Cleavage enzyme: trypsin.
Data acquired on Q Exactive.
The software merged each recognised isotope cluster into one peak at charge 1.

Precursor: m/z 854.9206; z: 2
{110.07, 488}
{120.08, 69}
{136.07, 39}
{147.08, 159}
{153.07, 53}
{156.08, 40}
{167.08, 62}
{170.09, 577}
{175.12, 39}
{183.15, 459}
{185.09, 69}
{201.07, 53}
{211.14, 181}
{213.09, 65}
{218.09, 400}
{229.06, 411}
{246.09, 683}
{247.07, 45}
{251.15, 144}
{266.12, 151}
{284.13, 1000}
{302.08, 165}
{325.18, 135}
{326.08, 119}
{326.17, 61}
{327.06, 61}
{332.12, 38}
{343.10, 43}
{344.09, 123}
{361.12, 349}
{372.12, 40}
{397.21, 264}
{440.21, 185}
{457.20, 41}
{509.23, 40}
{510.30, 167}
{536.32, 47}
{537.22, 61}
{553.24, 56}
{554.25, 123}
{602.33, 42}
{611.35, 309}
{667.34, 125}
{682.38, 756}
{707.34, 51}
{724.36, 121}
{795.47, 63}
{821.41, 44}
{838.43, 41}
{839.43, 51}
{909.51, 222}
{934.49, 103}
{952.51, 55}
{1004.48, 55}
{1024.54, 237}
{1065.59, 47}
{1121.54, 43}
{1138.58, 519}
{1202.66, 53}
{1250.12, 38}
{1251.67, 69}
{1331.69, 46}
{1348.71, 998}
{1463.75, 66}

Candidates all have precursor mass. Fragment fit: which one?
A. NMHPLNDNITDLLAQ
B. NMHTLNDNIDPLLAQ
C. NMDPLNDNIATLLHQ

NMDPLNDNIATLLHQ, listed as C. Match counts for b and y ions: 4 for A, 3 for B and 15 for C.

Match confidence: 99%
Marked peaks:
110.07,imm(H)
147.08,y1
183.15,internal PL-CO
185.09,internal DP-CO
211.14,internal PL
213.09,internal DP
218.09,a2
229.06,b2-NH3
246.09,b2
247.07,internal MD
251.15,internal LH
266.12,y2-H2O
284.13,y2
325.18,internal PLN
343.10,b3-H2O
344.09,b3-NH3
361.12,b3
397.21,y3
440.21,internal DPLN
457.20,internal LNDN
510.30,y4
553.24,b5-H2O
554.25,internal PLNDN
611.35,y5
667.34,internal PLNDNI
682.38,y6
795.47,y7
909.51,y8
1024.54,y9
1121.54,y10-NH3
1138.58,y10
1251.67,y11
1331.69,y12-NH3
1348.71,y12
1463.75,y13